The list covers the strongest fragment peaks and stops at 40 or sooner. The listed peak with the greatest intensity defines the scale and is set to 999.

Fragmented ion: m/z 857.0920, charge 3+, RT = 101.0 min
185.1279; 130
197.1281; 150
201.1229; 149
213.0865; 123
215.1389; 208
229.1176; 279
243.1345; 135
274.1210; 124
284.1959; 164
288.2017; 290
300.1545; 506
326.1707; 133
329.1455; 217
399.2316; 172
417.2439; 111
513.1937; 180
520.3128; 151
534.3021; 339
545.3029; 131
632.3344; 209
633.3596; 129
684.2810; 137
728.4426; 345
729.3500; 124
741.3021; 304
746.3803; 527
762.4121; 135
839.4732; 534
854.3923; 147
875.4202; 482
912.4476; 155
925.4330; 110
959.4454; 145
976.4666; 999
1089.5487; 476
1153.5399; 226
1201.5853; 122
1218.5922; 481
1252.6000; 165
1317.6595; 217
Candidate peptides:
#1 AVEIGPDQDLDVVEITENSQELR, 0.99
Chemical formula: C108H177N29O43 | Calculated monoisotopic mass: 2568.2555 Da | Precursor error: -0.5 ppm | Intensity explained: 65% | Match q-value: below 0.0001 | Taxon: Homo sapiens | Order taken from the database: A1-E3, I4-D11, L22-R23
Interpreted peaks: 288.2017 y2, 417.2439 y3, 545.3029 y4, 632.3344 y5, 746.3803 y6, 875.4202 y7, 976.4666 y8, 1089.5487 y9, 1218.5922 y10, 1317.6595 y11, 300.1545 b3, 1153.5399 b11, 1252.6000 b12, 399.2316 y3-H2O, 729.3500 y6-NH3, 959.4454 y8-NH3, 197.1281 internal-IT-H2O, 201.1229 internal-VE-CO, 213.0865 internal-PD, 215.1389 internal-IT, 229.1176 internal-VE, 243.1345 internal-EI, 684.2810 internal-PDQDLD

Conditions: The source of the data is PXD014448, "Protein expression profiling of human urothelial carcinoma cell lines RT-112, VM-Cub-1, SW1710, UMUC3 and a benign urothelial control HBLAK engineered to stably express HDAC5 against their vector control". The material is from Homo sapiens. Sample conditions: strain: RT-112; material: cultured cells; genotype: HDAC5 overexpression (lentiviral); health: urothelial carcinoma; medium: DMEM GlutaMAX with 10% fetal calf serum. Proteins were proteolysed with trypsin. The spectra come from Q Exactive, and fragmentation was by HCD.